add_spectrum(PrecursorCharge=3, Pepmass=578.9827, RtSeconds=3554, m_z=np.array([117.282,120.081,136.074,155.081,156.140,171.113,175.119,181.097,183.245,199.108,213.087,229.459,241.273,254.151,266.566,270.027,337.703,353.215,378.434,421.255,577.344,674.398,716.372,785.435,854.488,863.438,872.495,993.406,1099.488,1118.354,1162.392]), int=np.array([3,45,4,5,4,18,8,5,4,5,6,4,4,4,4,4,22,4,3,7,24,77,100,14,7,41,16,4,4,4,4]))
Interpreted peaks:
175.12  y1+
421.26  y3+
577.34  y5+
674.40  y6+
337.70  y6++
872.50  y8+
716.37  b6+
863.44  b7+
854.49  y8-H2O+
155.08  int(PG)
171.11  int(PT-CO)
181.10  int(PT-H2O)
199.11  int(PT)
213.09  int(PD)
254.15  int(PGV)
353.22  int(PGVV)
120.08  imm F
Possible peptides:
  IRSFPDFPTPGVVFR [highly likely, 90%]
Explained intensity: 86%
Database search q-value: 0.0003
Protein: Adenine phosphoribosyltransferase (APRT, P07741)
Observed mass: 1733.926 Da
Order not shown by the fragments: I1-D6, P8-T9, G11-V12, V13-F14

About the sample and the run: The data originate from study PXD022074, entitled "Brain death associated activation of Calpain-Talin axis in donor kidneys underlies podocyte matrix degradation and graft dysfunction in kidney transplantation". The sample originates from Homo sapiens. Conditions of this sample: run type: fraction series; material: kidney cortex biopsy, pooled; fraction: gel slice 20. The proteins were cleaved with trypsin. MS instrument: Q Exactive HF.